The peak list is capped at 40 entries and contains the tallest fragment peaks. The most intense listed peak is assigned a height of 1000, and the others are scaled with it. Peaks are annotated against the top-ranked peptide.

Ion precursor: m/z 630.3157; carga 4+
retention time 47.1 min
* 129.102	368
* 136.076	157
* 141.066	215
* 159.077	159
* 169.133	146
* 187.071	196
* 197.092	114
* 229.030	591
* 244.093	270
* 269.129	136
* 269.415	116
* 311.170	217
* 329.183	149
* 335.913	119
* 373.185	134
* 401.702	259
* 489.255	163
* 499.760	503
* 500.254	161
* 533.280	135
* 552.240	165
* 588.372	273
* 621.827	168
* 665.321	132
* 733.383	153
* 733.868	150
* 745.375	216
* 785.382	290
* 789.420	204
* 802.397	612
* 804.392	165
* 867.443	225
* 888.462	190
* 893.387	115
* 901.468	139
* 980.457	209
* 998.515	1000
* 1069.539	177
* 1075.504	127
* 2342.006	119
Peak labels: 745.38 y6, 373.19 y6++, 802.40 y7 +G, 401.70 y7++, 901.47 y8 +V, 998.52 y9 +P, 499.76 y9++, 1069.54 y10 +A, 733.38 y14++, 489.26 y14+++, 867.44 y18++, 187.07 b2 +AD, 244.09 b3 +G, 785.38 b9, 129.10 y1-H2O, 159.08 a2
Peptide call: ADGLGGKGEPGGGPGELAPVGPDEKEK [90%]
Molecular formula: C107H172N30O40 | Calculated monoisotopic mass: 2517.2347 Da | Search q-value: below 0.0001 | Protein: Forkhead box protein G1 (FOXG1, P55316) | Protein positions: 121-147 | Observed mass: 2517.234 Da

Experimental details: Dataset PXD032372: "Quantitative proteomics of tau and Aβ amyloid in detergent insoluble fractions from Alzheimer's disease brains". Taxonomy: Homo sapiens. Sample details: material: frontal cortex; clinical group: Alzheimer's disease. Proteins were cut into peptides with trypsin. Precursors were fragmented using HCD; instrument: Orbitrap Eclipse.